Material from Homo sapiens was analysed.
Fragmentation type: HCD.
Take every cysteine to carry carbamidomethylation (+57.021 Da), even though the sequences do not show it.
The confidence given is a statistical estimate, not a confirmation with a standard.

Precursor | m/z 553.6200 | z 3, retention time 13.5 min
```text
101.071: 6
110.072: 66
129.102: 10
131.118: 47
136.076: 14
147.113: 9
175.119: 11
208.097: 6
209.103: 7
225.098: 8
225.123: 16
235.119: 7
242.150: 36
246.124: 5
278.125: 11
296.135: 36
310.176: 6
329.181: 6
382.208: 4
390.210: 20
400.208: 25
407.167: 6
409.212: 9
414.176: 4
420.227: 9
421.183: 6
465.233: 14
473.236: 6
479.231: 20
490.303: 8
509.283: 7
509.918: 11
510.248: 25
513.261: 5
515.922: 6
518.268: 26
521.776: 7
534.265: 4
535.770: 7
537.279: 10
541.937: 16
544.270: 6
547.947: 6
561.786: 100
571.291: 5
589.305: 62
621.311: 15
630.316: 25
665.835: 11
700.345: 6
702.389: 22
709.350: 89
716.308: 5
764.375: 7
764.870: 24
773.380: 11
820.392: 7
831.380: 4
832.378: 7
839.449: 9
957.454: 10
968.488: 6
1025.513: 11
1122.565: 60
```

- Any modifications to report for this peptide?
  No, there is none to report.

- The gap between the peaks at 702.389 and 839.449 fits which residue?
  Gap of 137.060 observed, consistent with residue mass 137.059 for histidine (H).

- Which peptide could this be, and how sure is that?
  LQSAHPGEHLAQGASR - 0.99

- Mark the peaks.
  561.786 is y11++; 709.350 is y14++; 110.072 is immonium H; 589.305 is y6; 1122.565 is y11; 296.135 is SAH internal; 242.150 is b2; 518.268 is y5; 630.316 is y12++; 764.870 is y15-NH3++; 702.389 is y7; 390.210 is y4; 479.231 is b9++; 225.123 is b2-NH3; 621.311 is y12-H2O++; 773.380 is y15++; 1025.513 is y10; 175.119 is y1; 665.835 is y13++; 278.125 is SAH-H2O internal; 537.279 is b5; 957.454 is b9; 420.227 is y8++; 839.449 is y8; 764.375 is y15-H2O++; 235.119 is HP internal; 535.770 is b10++; 209.103 is AH internal; 509.283 is a5; 820.392 is b8; 101.071 is immonium Q; 421.183 is HPGE internal; 329.181 is b3; 968.488 is y9; 700.345 is y14-H2O++; 547.947 is precursor-NH3+++; 473.236 is y14+++; 515.922 is y15+++; 571.291 is b11++; 513.261 is y10++; 534.265 is PGEHL internal; 382.208 is b4-H2O